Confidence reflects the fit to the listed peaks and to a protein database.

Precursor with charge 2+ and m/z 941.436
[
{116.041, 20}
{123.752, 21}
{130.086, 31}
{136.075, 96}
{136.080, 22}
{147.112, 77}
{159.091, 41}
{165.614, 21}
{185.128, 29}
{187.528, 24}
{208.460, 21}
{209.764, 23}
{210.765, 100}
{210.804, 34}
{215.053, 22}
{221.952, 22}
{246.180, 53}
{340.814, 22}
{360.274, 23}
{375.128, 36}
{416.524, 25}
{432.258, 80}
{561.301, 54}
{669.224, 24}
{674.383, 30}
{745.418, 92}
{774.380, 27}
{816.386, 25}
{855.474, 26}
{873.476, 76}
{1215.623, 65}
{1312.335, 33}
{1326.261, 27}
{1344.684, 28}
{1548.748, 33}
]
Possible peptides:
1) GNYGM(ox)QDQVQALEWVK (confidence 90%)
Mods: oxidation on M5
Elemental formula: C82H124N22O27S
Share of listed intensity explained: 59%
Precursor neutral mass: 1880.857 Da
Residues the ladder does not order: G1-Y3, G4-Q6, D7-V9
Explained peaks: y1 at 147.112 | y2 at 246.180 | y3 at 432.258 | y4 at 561.301 | y5 at 674.383 | y6 at 745.418 | y7 at 873.476 | y10 at 1215.623 | y13^2+ at 774.380 | y1-NH3 at 130.086 | y7-H2O at 855.474 | b4-NH3 at 375.128 | internal-AL at 185.128 | immonium Y at 136.075 | immonium W at 159.091

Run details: Biological source: Actinia fragacea. Sample details: extract: SDT buffer protein extract, trypsin digest. The digesting enzyme was trypsin. The data come from Q Exactive HF.